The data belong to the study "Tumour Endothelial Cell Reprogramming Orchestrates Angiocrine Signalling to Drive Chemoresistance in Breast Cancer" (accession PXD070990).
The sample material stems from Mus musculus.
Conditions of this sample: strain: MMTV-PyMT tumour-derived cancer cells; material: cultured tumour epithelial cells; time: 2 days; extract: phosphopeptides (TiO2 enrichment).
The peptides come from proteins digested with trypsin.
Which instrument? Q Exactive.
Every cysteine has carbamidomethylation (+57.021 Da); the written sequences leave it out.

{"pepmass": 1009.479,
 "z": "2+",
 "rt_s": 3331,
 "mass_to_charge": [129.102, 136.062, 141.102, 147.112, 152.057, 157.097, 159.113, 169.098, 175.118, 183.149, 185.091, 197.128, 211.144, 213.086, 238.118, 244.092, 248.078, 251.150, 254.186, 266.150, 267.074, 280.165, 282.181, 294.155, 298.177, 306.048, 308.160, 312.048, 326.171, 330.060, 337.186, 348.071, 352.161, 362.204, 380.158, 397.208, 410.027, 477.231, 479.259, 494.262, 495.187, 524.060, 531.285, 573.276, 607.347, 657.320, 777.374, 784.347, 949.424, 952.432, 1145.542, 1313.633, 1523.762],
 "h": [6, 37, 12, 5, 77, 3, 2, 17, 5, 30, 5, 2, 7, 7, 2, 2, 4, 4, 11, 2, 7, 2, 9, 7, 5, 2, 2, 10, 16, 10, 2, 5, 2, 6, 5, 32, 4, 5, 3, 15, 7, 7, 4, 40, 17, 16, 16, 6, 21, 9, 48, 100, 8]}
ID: S[+79.9663]VIDPIPAPVGDSNVDSGAK
ID confidence: 99%
Intensity explained: 66%; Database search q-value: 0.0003; Species: Mus musculus; Observed mass: 2016.943 Da
Labelled peaks: 1313.633 [y14+]; 1145.542 [y12+]; 573.276 [y12++]; 397.208 [b4-H3PO4+]; 183.149 [internal PI-CO]; 949.424 [y10+]; 169.098 [b2-H3PO4+]; 607.347 [b6-H3PO4+]; 657.320 [y14++]; 777.374 [y8+]; 326.171 [internal IDP]; 494.262 [b5-H3PO4+]; 282.181 [b3-H3PO4+]; 1523.762 [y16+]; 267.074 [b2+]; 211.144 [internal PI]; 495.187 [b4+]; 213.086 [internal DP]; 129.102 [y1-H2O+]; 362.204 [y4+]; 477.231 [y5+]; 380.158 [b3+]; 147.112 [y1+]; 185.091 [internal DP-CO]; 157.097 [internal VG]; 352.161 [a3+]; 197.128 [internal PV]; 266.150 [internal PAP]